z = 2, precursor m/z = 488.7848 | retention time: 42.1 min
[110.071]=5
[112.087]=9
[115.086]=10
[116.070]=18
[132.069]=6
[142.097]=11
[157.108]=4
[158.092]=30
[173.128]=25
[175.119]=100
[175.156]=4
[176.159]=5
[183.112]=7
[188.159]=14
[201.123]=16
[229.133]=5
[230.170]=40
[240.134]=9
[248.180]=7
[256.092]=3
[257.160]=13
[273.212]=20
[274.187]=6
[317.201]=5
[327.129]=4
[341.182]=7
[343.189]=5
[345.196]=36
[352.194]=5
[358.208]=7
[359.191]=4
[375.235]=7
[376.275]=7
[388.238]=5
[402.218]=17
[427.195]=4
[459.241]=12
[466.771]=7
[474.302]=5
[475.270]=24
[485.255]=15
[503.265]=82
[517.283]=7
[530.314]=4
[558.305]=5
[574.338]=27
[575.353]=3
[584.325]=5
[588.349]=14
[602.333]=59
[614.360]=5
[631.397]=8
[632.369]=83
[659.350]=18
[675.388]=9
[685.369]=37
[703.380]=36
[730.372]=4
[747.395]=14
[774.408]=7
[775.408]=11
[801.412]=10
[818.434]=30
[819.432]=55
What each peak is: 112.09 imm(R-NH3); 157.11 y1-H2O; 158.09 y1-NH3; 173.13 internal-TV-CO; 175.12 y1; 183.11 internal-TV-H2O; 201.12 internal-TV; 230.17 cleaved tag; 257.16 y2-NH3; 274.19 y2; 317.20 a1; 345.20 b1; 358.21 y3-NH3; 359.19 internal-GTVT; 375.24 y3; 402.22 b2; 474.30 y4; 475.27 a3; 485.26 b3-H2O; 503.27 b3; 574.34 a4; 575.35 y5; 584.33 b4-H2O; 602.33 b4; 614.36 y6-H2O; 632.37 y6; 675.39 a5; 685.37 b5-H2O; 703.38 b5
Interpretation: (tmt)-DGTVTVR 99%
Chemical formula: C38[13C]4H74N11[15N]O14
Monoisotopic mass: 975.5552 Da
Mass error: -0.2 ppm
Cleavages seen: 6 of 6
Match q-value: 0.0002

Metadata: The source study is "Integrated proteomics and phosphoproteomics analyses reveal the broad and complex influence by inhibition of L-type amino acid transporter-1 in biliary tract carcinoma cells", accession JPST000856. The sample analysed here came from Homo sapiens. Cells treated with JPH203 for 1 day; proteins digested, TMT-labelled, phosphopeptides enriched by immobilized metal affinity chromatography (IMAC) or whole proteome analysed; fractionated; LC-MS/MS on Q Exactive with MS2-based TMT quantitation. Recorded for this sample: strain: KKU-213; material: biliary tract cancer cells; extract: whole proteome. Digest: trypsin. The data come from Q Exactive.